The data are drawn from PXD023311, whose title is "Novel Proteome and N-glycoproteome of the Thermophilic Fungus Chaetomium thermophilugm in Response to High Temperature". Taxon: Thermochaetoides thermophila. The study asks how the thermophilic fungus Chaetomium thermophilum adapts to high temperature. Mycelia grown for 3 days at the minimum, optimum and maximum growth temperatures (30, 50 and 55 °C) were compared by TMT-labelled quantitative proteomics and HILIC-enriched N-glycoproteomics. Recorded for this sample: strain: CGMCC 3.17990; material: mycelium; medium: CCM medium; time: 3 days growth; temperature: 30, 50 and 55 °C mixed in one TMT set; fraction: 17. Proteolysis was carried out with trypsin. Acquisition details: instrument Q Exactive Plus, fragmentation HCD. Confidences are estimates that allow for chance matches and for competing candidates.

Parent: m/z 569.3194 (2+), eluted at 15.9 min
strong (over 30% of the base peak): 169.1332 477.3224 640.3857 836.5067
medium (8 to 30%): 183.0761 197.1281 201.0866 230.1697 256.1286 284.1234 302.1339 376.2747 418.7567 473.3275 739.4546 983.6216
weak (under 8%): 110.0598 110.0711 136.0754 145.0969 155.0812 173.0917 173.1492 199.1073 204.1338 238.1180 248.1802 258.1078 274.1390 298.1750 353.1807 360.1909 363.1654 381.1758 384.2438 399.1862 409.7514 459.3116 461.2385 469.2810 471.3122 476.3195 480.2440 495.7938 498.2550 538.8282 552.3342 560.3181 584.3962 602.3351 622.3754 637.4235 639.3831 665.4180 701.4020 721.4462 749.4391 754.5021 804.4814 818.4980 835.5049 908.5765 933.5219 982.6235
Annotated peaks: 136.0754: imm(Y), 169.1332: PV-CO internal, 173.0917: a_2, 183.0761: b_2-H2O, 197.1281: PV internal, 199.1073: TP internal, 201.0866: b_2, 230.1697: intact tag, 274.1390: a_3, 284.1234: b_3-H2O, 298.1750: TPV internal, 302.1339: b_3, 360.1909: PVY internal, 376.2747: y_1, 381.1758: b_4-H2O, 399.1862: b_4, 409.7514: y_5-H2O²⁺, 418.7567: y_5²⁺, 459.3116: y_2-H2O, 461.2385: TPVY internal, 469.2810: y_6²⁺, 477.3224: y_2, 480.2440: b_5-H2O, 495.7938: y_7-H2O²⁺, 498.2550: b_5, 560.3181: prec-H2O²⁺, 622.3754: y_3-H2O, 640.3857: y_3, 721.4462: y_4-H2O, 739.4546: y_4, 818.4980: y_5-H2O, 836.5067: y_5
Best candidate: (ac)-SATPVYTK(tmt) [0.99]
Formula: C49[13C]4H85N10[15N]O16; Mass error: -3.3 ppm; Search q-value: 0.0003; Source protein: Uncharacterized protein (CTHT_0059590, G0SET0); Protein positions: 2-9; Taxon: Chaetomium thermophilum; Stretches of unproven order: S1-A2